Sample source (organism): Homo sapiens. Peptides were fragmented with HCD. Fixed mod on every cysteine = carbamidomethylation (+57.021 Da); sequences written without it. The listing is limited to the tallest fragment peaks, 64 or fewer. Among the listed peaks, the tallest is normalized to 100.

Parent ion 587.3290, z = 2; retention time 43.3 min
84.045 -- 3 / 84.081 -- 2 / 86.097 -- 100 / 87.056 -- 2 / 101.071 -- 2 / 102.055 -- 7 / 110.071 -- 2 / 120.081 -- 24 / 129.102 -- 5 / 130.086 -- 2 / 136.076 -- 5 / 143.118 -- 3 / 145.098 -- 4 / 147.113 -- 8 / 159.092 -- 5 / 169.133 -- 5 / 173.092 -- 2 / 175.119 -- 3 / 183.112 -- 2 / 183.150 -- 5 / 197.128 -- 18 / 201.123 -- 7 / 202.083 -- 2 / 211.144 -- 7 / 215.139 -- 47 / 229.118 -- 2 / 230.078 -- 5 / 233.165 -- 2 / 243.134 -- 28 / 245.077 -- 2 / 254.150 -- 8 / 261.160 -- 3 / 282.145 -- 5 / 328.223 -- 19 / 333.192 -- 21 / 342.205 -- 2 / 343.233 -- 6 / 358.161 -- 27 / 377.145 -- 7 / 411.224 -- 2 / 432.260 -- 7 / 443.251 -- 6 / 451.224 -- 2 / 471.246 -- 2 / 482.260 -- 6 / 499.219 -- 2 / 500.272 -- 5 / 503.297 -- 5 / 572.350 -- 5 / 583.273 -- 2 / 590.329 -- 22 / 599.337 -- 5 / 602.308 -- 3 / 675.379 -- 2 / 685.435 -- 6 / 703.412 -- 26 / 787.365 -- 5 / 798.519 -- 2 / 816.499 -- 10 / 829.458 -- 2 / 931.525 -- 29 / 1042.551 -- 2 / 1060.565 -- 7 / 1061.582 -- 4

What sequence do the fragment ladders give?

The precursor at m/z 587.3290, charge 2+, has a neutral mass of 1172.643 Da.

y ions: C-terminus first, starting mass water plus a proton (19.018):
y1 147.113: +128.095 = K
y2 333.192: +186.079 = W
y3 432.260: +99.068 = V
y4 503.297: +71.037 = A
y5 590.329: +87.032 = S
y6 703.412: +113.083 = L/I
y7 816.499: +113.087 = L/I
y8 931.525: +115.026 = D
y9 1060.565: +129.040 = E
Going from the last y ion to the whole peptide (MH+): 113.09 = L/I

Take a proton (1.007) as the start and read the b series from the N-terminus:
b2 243.134: +242.127 = a gap that could be E + L/I, or K + N
b3 358.161: +115.027 = D
b4 471.246: +113.085 = L/I

The spectrum is assigned to LEDIISAVWK, calculated mass 1172.644 Da. Telling L from I takes more than these masses.

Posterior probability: 99%
Assigned peaks: {"86.097": "imm(L/I)", "215.139": "a2", "931.525": "y8", "243.134": "b2", "358.161": "b3", "703.412": "y6", "590.329": "y5", "333.192": "y2", "816.499": "y7", "147.113": "y1", "432.260": "y3", "102.055": "imm(E)", "1060.565": "y9", "201.123": "int(IS)", "443.251": "a4", "159.092": "imm(W)", "129.102": "y1-H2O", "503.297": "y4", "84.045": "imm(E-H2O)", "471.246": "b4", "245.077": "int(ED)", "229.118": "int(DI)", "1042.551": "y9-H2O", "130.086": "y1-NH3", "183.112": "int(IS-H2O)", "84.081": "imm(K-NH3)", "342.205": "int(DII)"}